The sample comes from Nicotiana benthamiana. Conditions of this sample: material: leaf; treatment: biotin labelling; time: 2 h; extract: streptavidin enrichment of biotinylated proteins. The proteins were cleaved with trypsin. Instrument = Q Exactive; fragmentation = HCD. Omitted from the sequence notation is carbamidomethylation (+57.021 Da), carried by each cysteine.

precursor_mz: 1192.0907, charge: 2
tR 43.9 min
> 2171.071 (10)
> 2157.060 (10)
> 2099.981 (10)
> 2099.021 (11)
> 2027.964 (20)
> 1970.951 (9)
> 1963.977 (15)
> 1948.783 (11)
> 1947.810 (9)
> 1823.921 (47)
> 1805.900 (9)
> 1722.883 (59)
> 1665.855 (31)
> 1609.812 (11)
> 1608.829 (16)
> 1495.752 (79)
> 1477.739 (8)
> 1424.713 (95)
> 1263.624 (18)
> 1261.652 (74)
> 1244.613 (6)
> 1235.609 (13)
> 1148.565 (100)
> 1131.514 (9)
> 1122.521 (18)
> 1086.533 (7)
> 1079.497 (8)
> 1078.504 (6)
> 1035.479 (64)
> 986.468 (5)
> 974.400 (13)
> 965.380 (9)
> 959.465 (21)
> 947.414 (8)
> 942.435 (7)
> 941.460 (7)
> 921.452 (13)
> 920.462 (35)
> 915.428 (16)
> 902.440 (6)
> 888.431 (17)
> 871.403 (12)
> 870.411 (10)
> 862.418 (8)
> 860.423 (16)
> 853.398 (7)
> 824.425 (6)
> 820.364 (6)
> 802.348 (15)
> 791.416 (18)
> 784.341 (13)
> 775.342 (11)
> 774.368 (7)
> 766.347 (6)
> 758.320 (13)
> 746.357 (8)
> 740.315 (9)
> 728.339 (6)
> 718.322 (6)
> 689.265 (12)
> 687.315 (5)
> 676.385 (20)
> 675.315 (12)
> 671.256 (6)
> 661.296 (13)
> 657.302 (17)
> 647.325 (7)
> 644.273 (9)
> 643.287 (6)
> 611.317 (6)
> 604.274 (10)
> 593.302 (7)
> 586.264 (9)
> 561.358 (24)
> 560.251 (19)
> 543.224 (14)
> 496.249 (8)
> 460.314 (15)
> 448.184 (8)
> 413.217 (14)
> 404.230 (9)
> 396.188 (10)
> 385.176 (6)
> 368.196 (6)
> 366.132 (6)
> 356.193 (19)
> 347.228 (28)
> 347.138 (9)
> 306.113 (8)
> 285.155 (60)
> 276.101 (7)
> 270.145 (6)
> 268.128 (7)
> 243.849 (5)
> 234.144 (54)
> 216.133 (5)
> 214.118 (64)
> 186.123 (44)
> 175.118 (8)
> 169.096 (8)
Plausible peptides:
1. NVAAGM(+15.99)TGGLAYILDEDDTLISK (secure)
Formula: C102H167N25O38S
Monoisotopic mass: 2382.1625 Da
Precursor mass error: +1.8 ppm
Matched intensity: 76%
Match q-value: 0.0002
Observed mass: 2382.167 Da
Fragment annotation:
* 234.14 = y2
* 347.23 = y3
* 460.31 = y4
* 561.36 = y5
* 676.39 = y6
* 791.42 = y7
* 920.46 = y8
* 1035.48 = y9
* 1148.57 = y10
* 1261.65 = y11
* 1424.71 = y12
* 1495.75 = y13
* 1608.83 = y14
* 1665.86 = y15
* 1722.88 = y16
* 1823.92 = y17
* 1970.95 = y18
* 2027.96 = y19
* 2099.02 = y20
* 214.12 = b2
* 285.16 = b3
* 356.19 = b4
* 413.22 = b5
* 560.25 = b6
* 661.30 = b7
* 718.32 = b8
* 775.34 = b9
* 888.43 = b10
* 959.47 = b11
* 1122.52 = b12
* 1235.61 = b13
* 216.13 = y2-H2O
* 902.44 = y8-H2O
* 1244.61 = y11-NH3
* 1477.74 = y13-H2O
* 824.43 = y15-H2O++
* 1805.90 = y17-H2O
* 1963.98 = y19-CH4SO
* 268.13 = b3-NH3
* 396.19 = b5-NH3
* 496.25 = b6-CH4SO
* 543.22 = b6-NH3
* 643.29 = b7-H2O
* 644.27 = b7-NH3
* 758.32 = b9-NH3
* 870.41 = b10-H2O
* 871.40 = b10-NH3
* 941.46 = b11-H2O
* 942.44 = b11-NH3
* 186.12 = a2
* 860.42 = a10
* 276.10 = int AGM(+15.99)
* 306.11 = int GM(+15.99)T
* 347.14 = int AAGM(+15.99)